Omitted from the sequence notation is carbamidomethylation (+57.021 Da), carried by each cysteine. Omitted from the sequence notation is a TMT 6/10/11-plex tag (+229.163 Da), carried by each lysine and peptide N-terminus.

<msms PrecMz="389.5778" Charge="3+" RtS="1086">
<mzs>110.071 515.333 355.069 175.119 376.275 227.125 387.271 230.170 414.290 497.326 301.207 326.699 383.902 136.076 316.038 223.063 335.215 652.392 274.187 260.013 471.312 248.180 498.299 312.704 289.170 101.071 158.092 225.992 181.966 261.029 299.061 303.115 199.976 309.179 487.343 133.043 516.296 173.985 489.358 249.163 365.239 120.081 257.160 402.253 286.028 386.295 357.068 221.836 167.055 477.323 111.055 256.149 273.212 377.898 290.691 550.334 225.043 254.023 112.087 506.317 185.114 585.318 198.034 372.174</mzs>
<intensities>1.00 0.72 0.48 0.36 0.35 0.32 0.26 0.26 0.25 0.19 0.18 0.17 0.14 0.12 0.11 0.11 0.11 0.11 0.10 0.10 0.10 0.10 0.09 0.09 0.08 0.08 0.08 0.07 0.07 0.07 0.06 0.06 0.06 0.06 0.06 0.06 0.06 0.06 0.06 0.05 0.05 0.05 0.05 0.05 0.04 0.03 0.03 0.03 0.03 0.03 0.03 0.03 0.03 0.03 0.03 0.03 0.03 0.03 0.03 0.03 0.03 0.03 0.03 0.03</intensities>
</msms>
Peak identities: [(110.071, "immonium H"), (515.333, "b3"), (175.119, "y1"), (387.271, "y3"), (230.170, "tag ion"), (414.290, "b2"), (497.326, "b3-H2O"), (301.207, "b1"), (326.699, "b4 2+"), (383.902, "parent-NH3 3+"), (652.392, "b4"), (274.187, "y2"), (498.299, "y4-NH3"), (101.071, "immonium Q"), (158.092, "y1-NH3"), (487.343, "a3"), (257.160, "y2-NH3"), (386.295, "a2"), (273.212, "a1"), (112.087, "immonium R-NH3")]
Top hit: ALTHQLVR, confident, 99%
Modified residues: only the fixed ones; Molecular formula: C49[13C]4H92N15[15N]O13; Calculated monoisotopic mass: 1165.7134 Da; Error: -1.6 ppm; Backbone bonds with an ion: 7 of 7; Species: Oceanidesulfovibrio marinus; Residues whose order the peaks leave open: none

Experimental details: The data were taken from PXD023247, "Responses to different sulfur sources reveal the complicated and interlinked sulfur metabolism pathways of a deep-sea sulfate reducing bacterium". The specimen is from Oceanidesulfovibrio marinus. Sample details: run type: fraction series; strain: CS1; material: cells. The proteins underwent trypsin digestion. Spectra were acquired by HCD fragmentation; the instrument was Q Exactive Plus.